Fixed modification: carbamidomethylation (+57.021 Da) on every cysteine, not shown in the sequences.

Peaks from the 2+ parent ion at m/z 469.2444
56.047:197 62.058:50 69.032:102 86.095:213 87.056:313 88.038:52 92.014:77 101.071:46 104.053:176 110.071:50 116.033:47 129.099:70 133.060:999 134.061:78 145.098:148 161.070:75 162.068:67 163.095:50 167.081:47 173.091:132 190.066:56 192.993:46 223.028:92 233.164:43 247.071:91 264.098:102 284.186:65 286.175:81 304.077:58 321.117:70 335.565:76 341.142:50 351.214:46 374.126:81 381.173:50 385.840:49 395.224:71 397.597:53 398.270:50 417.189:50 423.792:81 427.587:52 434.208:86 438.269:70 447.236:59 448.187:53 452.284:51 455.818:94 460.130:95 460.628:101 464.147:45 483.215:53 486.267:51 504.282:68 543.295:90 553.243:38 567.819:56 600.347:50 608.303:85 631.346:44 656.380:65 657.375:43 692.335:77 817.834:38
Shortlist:
1. TALAFLGMN (prob. 99%)
PTMs: none
Molecular formula: C42H68N10O12S
Monoisotopic mass: 936.4739 Da
Precursor mass error: +0.4 ppm
Matched intensity: 45%
Cleavages seen: 6 of 8
From protein: Monoamine oxidase (maoC2, I3RB72)
Location: 83-91
Neutral mass: 936.474 Da
Cleavage: one end was not made by the enzyme
Order taken from the database: T1-A2, A4-F5
Fragment assignments:
86.095	imm. L/I
87.056	imm. N
104.053	imm. M
116.033	y_1-NH3
133.060	y_1
145.098	a_2
173.091	b_2
247.071	y_2-NH3
264.098	y_2
286.175	b_3
321.117	y_3
434.208	y_4
486.267	b_5-H2O
504.282	b_5
656.380	b_7-H2O

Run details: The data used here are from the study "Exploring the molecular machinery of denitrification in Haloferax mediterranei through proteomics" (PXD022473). The analysed material came from Haloferax mediterranei ATCC 33500. Conditions of this sample: strain: R-4 (ATCC 33500); material: membrane fraction (detergent micelles); genotype: wild type; treatment: anaerobic with 50 mM nitrate (denitrifying); time: 6 days anaerobic incubation; medium: 20% salt water with 0.5% yeast extract; extract: Triton X-100 solubilised membrane proteins; method: reversed-phase peptide LC, positive ESI QTOF, Auto MS/MS. Digestion of the proteins employed trypsin. Peptide fragmentation: CID.